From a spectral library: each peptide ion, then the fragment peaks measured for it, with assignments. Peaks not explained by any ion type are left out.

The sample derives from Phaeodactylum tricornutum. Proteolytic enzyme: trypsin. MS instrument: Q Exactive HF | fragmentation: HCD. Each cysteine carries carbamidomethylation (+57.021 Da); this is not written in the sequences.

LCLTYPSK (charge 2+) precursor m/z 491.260
- 331.197, 999 = y3
- 129.102, 676 = y1-H2O
- 136.076, 589 = imm. Y
- 246.126, 400 = a2
- 147.113, 361 = y1
- 234.145, 204 = y2
- 274.120, 184 = b2
- 130.087, 137 = y1-NH3
- 595.301, 120 = y5
- 494.263, 102 = y4
Confidence: 90%

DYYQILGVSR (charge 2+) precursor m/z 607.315
- 136.076, 999 = imm. Y
- 251.103, 684 = a2
- 531.326, 510 = y5
- 644.406, 484 = y6
- 418.240, 351 = y4
- 772.469, 344 = y7
- 279.097, 273 = b2
- 175.119, 257 = y1
- 292.129, 245 = int. YQ
- 935.522, 208 = y8
- 245.125, 56 = y2-NH3
- 755.442, 55 = y7-NH3
- 143.117, 55 = int. LG-CO
- 112.087, 47 = imm. R-NH3
- 171.112, 44 = int. LG
- 442.164, 40 = b3
- 158.092, 39 = y1-NH3
Confidence: 99%

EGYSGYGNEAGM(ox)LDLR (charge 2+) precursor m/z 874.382
- 136.076, 999 = imm. Y
- 288.203, 773 = y2
- 1027.516, 359 = y10-CH4SO
- 727.409, 200 = y7-CH4SO
- 175.119, 190 = y1
- 656.372, 178 = y6-CH4SO
- 1091.511, 153 = y10
- 720.369, 149 = y6
- 187.071, 140 = b2
- 791.409, 135 = y7
- 1247.594, 133 = y12-CH4SO
- 856.451, 128 = y8-CH4SO
- 1334.625, 111 = y13-CH4SO
- 1190.581, 102 = y11-CH4SO
- 403.230, 93 = y3
- 193.097, 93 = int. GY-CO
- 970.491, 85 = y9-CH4SO
- 308.123, 83 = int. GYS
- 332.124, 76 = b3-H2O
- 290.113, 63 = int. GYS-H2O
- 516.312, 62 = y4
- 169.060, 60 = b2-H2O
- 221.092, 57 = int. GY
- 350.133, 57 = b3
- 476.179, 56 = b5-H2O
Confidence: 99%